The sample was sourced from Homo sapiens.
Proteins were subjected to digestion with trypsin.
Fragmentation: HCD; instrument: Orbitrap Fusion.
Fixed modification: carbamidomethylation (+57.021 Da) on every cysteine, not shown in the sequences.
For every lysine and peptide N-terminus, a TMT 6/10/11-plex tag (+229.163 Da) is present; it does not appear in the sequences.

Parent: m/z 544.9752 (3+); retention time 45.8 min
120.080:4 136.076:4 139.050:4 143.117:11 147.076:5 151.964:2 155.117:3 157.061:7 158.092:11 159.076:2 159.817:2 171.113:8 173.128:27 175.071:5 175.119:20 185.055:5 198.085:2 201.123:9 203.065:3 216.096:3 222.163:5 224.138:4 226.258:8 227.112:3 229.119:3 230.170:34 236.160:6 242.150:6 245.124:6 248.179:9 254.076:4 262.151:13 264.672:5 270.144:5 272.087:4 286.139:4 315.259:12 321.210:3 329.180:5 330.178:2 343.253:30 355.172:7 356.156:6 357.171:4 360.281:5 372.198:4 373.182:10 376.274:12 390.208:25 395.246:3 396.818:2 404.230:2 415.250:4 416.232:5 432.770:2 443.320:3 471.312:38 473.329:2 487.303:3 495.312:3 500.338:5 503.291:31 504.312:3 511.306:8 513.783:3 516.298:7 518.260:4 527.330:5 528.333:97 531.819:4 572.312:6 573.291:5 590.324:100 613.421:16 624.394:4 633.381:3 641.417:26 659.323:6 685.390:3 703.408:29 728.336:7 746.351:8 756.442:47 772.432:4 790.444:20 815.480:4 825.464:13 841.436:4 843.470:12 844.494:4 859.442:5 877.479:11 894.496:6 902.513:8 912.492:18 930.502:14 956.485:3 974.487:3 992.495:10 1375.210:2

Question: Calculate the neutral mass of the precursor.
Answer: 1631.904 Da. Working: subtract the proton mass 1.00728 from the m/z, then multiply by 3.

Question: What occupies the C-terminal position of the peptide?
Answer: Arginine, written R.

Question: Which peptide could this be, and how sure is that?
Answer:
1. IQGLDSSLSLQSR, probability 0.99

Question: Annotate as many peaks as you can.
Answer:
175.119  y1
262.151  y2
390.208  y3
503.291  y4
590.324  y5
703.408  y6
790.444  y7
877.479  y8
992.495  y9
343.253  b1
471.312  b2
528.333  b3
641.417  b4
756.442  b5
843.470  b6
930.502  b7
158.092  y1-NH3
245.124  y2-NH3
372.198  y3-H2O
373.182  y3-NH3
572.312  y5-H2O
685.390  y6-H2O
772.432  y7-H2O
974.487  y9-H2O
511.306  b3-NH3
624.394  b4-NH3
825.464  b6-H2O
912.492  b7-H2O
315.259  a1
443.320  a2
500.338  a3
613.421  a4
815.480  a6
902.513  a7
143.117  GL-CO internal
147.076  SS-CO internal
157.061  SS-H2O internal
171.113  GL internal
173.128  SL-CO internal
175.071  SS internal
185.055  DS-H2O internal
198.085  QS-H2O internal
201.123  SL internal
203.065  DS internal
216.096  QS internal
229.119  LD internal
242.150  LQ internal
286.139  GLD internal
329.180  SLQ internal
230.170  tag ion